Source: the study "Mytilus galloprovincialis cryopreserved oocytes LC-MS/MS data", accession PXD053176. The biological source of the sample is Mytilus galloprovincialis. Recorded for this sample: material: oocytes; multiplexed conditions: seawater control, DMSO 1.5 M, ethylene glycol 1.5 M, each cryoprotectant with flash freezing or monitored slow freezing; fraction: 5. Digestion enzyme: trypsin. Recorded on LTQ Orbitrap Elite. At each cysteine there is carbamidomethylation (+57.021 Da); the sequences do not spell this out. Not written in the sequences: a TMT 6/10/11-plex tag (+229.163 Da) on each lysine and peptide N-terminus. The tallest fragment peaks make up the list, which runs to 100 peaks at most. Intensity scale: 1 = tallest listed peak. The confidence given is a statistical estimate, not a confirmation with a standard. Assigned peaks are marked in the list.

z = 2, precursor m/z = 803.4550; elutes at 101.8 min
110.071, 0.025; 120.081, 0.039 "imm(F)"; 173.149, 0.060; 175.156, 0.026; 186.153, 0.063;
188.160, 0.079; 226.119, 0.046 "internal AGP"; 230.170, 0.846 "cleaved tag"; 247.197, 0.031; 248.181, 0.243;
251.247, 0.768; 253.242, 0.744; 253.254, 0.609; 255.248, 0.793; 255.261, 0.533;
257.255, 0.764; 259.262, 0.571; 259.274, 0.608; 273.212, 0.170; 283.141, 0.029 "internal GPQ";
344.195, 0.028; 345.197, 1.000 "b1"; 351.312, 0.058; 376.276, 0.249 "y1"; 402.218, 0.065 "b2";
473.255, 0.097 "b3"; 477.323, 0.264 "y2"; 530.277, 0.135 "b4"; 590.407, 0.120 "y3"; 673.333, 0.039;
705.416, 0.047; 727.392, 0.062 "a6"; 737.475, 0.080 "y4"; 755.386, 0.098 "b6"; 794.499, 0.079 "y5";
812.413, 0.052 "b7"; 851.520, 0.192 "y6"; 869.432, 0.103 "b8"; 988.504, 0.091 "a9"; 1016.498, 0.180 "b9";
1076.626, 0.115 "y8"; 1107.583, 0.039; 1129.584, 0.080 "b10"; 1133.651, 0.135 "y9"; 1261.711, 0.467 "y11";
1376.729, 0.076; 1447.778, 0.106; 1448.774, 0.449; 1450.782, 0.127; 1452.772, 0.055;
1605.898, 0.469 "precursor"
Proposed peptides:
- N(deam)GAGPQGGFITK (99%)
Mods: deamidation on N1
Molecular formula: C66[13C]8H118N16[15N]2O21
Error: +1.6 ppm
Backbone bonds with an ion: 10 of 11
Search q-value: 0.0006
Source protein: Synaptosomal-associated protein (MGAL_10B074898, A0A8B6G963)
Protein positions: 139-150
Taxon: Mytilus galloprovincialis
Stretches of unproven order: P5-Q6